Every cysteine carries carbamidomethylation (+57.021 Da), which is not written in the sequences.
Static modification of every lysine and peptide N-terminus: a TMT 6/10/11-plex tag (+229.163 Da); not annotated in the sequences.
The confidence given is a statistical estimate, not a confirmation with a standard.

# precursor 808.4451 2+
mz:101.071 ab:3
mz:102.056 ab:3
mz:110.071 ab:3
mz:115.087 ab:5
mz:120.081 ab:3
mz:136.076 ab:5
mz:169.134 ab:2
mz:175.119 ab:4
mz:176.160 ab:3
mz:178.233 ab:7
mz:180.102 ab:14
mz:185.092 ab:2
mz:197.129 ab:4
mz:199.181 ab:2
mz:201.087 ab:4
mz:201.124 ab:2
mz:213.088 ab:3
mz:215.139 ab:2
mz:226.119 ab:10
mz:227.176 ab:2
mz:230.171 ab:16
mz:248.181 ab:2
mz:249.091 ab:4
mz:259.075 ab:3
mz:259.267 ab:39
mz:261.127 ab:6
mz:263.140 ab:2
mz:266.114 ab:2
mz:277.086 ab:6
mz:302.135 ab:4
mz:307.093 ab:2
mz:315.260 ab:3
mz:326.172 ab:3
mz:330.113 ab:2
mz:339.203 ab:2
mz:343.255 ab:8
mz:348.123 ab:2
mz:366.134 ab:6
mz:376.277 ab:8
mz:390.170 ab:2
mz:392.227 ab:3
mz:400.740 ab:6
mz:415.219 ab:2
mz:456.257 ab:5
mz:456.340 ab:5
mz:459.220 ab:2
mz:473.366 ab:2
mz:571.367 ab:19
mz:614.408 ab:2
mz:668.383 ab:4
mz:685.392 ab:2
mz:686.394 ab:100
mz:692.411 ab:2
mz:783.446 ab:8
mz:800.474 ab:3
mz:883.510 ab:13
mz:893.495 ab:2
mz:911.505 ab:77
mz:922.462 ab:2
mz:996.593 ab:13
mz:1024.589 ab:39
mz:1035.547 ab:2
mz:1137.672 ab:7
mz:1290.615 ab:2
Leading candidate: LLN(+0.98)DPQLILM(+15.99)EA, 0.99
Modified residues: deamidation on N3 and oxidation on M10
Chemical formula: C69[13C]4H123N14[15N]O23S
Mass error: +0.9 ppm
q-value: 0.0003
Protein: Dihydrolipoyllysine-residue acetyltransferase component of pyruvate dehydrogenase complex (pdhC, P21883)
Location: 431-442
Species: Bacillus subtilis
Measured neutral mass: 1614.876 Da
Fragment assignments: {"y3": 366.134, "b1": 343.255, "b2": 456.340, "b3": 571.367, "b4": 686.394, "b5": 783.446, "b6": 911.505, "b7": 1024.589, "b8": 1137.672, "y2-H2O": 201.087, "y3-CH4SO": 302.135, "y3-H2O": 348.123, "y4-CH4SO": 415.219, "b4-H2O": 668.383, "b6-H2O": 893.495, "a1": 315.260, "a6": 883.510, "a7": 996.593, "int DP-CO": 185.092, "int LI-CO": 199.181, "int DP": 213.088, "int PQ": 226.119, "int LI": 227.176, "int M(+15.99)E-CO": 249.091, "int M(+15.99)E-H2O": 259.075, "int LM(+15.99)": 261.127, "int M(+15.99)E": 277.086, "int PQL": 339.203, "int LM(+15.99)E": 390.170, "Q immonium": 101.071, "E immonium": 102.056, "whole tag": 230.171}

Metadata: The material is from Bacillus subtilis PY79. Experimental condition: strain: PY79; material: mature spores; extract: high pH reversed-phase peptide fraction; fraction: 2. Digestion: trypsin. Data were collected on Orbitrap Fusion.